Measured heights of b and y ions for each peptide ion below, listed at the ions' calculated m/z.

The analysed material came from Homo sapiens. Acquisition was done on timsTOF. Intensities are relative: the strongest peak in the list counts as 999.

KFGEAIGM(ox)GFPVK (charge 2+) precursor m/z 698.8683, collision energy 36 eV
343.234|630 = y3
533.272|671 = b5
547.324|342 = y5
646.356|123 = b6
703.377|684 = b7
751.381|780 = y7
850.413|835 = b8
864.465|999 = y8
907.434|588 = b9
935.502|588 = y9
1064.545|890 = y10
1121.566|410 = y11
1250.624|383 = b12
1268.634|315 = y12

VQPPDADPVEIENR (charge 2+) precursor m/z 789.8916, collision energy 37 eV
228.134|593 = b2
418.204|558 = y3
531.289|331 = y4
537.267|344 = b5
608.304|262 = b6
660.331|269 = y5
723.331|420 = b7
856.452|999 = y7
919.452|517 = b9
971.479|289 = y8
1042.516|158 = y9
1157.543|131 = y10
1254.596|310 = y11
1351.649|165 = y12

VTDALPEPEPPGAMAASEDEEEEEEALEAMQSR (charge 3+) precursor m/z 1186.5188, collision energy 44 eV
500.271|999 = b5
521.250|634 = y4
592.287|538 = y5
721.330|279 = y6
726.367|451 = b7
834.414|413 = y7
952.462|490 = b9
1034.494|538 = y9
1163.536|500 = y10
1255.021|749 = y23++
1421.621|269 = y12
1529.642|577 = y28++

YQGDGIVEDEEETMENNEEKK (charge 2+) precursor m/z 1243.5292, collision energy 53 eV
634.283|710 = b6
647.336|789 = y5
733.352|868 = b7
761.379|999 = y6
1122.510|289 = y9

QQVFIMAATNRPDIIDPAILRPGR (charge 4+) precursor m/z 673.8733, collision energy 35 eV
356.193|276 = b3
391.753|467 = y7++
440.280|999 = y8++
497.793|402 = y9++
503.261|251 = b4
554.335|427 = y10++
610.877|542 = y11++
711.462|191 = y6
716.917|713 = y13++
879.552|196 = y8
994.579|296 = y9
1220.747|50 = y11

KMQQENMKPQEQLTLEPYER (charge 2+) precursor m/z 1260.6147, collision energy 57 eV
388.201|999 = b3
516.260|357 = b4
564.278|535 = y4
693.320|678 = y5
759.345|654 = b6
907.452|880 = y7
1018.481|642 = b8
1148.595|500 = y9

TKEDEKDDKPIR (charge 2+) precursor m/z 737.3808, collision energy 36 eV
359.193|663 = b3
385.256|311 = y3
474.219|756 = b4
513.351|999 = y4
628.378|848 = y5
731.357|613 = b6
743.405|428 = y6
846.384|655 = b7
871.500|613 = y7
961.411|151 = b8
1000.542|378 = y8
1089.506|428 = b9
1115.569|395 = y9
1244.612|185 = y10